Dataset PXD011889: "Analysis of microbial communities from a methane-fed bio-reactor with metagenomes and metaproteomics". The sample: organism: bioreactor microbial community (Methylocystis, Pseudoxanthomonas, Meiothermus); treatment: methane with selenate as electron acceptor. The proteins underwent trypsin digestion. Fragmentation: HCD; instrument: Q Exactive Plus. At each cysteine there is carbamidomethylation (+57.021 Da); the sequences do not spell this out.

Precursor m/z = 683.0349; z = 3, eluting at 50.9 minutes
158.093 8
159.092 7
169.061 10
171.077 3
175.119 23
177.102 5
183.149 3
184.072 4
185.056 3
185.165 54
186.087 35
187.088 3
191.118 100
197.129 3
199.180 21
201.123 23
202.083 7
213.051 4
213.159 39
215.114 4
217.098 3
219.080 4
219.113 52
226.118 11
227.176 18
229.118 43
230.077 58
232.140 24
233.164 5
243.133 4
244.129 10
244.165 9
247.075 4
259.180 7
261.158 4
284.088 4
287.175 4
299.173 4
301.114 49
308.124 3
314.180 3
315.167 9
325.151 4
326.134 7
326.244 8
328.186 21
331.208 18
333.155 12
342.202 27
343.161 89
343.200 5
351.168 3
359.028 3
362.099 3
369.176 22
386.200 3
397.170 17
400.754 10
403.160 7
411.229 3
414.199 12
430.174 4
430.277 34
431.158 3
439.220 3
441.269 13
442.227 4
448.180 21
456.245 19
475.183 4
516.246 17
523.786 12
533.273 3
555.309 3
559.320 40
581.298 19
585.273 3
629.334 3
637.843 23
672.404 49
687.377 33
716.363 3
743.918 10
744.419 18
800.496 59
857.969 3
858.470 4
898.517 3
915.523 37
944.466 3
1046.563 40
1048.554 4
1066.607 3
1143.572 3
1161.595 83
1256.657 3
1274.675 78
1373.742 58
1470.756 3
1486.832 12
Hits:
1) FANDLIVIDMDKLEVVGR, 99%
Mods: none; Theoretical neutral mass: 2046.0820 Da; Mass error: +0.4 ppm; Source protein: Copper oxidase (EHO51_20020, A0A3G8MDN6); Stretches of unproven order: F1-A2
Matched peaks: 158.093 (y1-17) | 175.119 (y1) | 185.165 (internal IV-28) | 186.087 (internal AN) | 187.088 (internal AN iso1) | 191.118 (a2) | 199.180 (internal LI-28) | 201.123 (internal DL-28) | 202.083 (internal ND-28) | 213.159 (internal IV) | 215.114 (y2-17) | 219.080 (internal DM-28) | 219.113 (b2) | 227.176 (internal LI) | 229.118 (internal DL) | 230.077 (internal ND) | 232.140 (y2) | 243.133 (internal LE) | 244.129 (internal DK) | 247.075 (internal DM) | 301.114 (internal AND) | 314.180 (y3-17) | 326.244 (internal LIV) | 328.186 (internal VID) | 331.208 (y3) | 333.155 (b3) | 342.202 (internal DLI) | 343.161 (internal NDL) | 362.099 (internal DMD) | 400.754 (y7^2) | 414.199 (internal ANDL) | 430.174 (b4-18) | 430.277 (y4) | 431.158 (b4-17) | 441.269 (internal DLIV) | 448.180 (b4) | 456.245 (internal NDLI) | 475.183 (internal IDMD) | 523.786 (y9^2) | 559.320 (y5) | 581.298 (y10^2) | 629.334 (y11-17^2) | 637.843 (y11^2) | 672.404 (y6) | 687.377 (y12^2) | 743.918 (y13^2) | 744.419 (y13^2 iso1) | 800.496 (y7) | 857.969 (y15^2) | 858.470 (y15^2 iso1) | 915.523 (y8) | 1046.563 (y9) | 1143.572 (y10-18) | 1161.595 (y10) | 1256.657 (y11-18) | 1274.675 (y11) | 1373.742 (y12) | 1470.756 (b13-18) | 1486.832 (y13)